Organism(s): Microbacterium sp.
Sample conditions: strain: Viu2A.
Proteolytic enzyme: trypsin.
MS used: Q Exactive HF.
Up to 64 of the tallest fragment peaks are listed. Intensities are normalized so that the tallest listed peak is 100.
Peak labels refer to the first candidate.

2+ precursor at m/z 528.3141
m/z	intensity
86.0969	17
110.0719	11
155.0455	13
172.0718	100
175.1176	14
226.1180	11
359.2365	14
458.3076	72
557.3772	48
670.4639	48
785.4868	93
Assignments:
175.12	y1 +R
359.24	y3 +LA
458.31	y4 +V
557.38	y5 +V
670.46	y6 +L
785.49	y7 +D
172.07	b2 +GN
155.05	b2-NH3
86.10	Imm-L/I
Best candidate: GNVDLVVLAR
Est. probability: 99%
Calculated mass: 1054.6135 Da; Intensity explained: 95%; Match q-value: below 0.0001; Protein: Formyltetrahydrofolate deformylase (purU, A0ACD4B4R7); Residues: 162-171; Precursor neutral mass: 1054.614 Da